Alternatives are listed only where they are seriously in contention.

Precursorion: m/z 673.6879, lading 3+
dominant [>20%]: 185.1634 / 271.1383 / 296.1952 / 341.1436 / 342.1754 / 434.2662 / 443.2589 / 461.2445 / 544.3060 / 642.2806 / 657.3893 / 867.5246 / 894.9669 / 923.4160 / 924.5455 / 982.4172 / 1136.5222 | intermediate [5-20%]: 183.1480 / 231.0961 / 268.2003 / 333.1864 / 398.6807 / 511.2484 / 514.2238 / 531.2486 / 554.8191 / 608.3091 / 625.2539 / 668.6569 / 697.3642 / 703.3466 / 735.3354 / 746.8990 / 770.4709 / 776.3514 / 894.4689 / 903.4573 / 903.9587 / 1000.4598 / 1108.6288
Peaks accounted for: 443.2589 y4, 544.3060 y5 +T, 657.3893 y6 +I, 770.4709 y7 +L, 867.5246 y8 +P, 434.2662 y8 2+, 924.5455 y9 +G, 271.1383 b2 +[Carbamidomethyl]-VN, 342.1754 b3 +A, 514.2238 b5 +GD, 642.2806 b6 +Q, 982.4172 b10, 625.2539 b6-NH3, 341.1436 internal-DQP, 511.2484 internal-PGADLG
ID: [Carbamidomethyl]-VNAGDQPGADLGPLITPQAK
Conf.: leaning
Other candidates: none found
Precursor neutral mass: 2018.042 Da

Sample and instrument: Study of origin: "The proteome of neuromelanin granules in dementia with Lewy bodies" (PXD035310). Material from Homo sapiens was analysed. The digest was prepared with trypsin. Data were collected with HCD fragmentation on Orbitrap Fusion Lumos.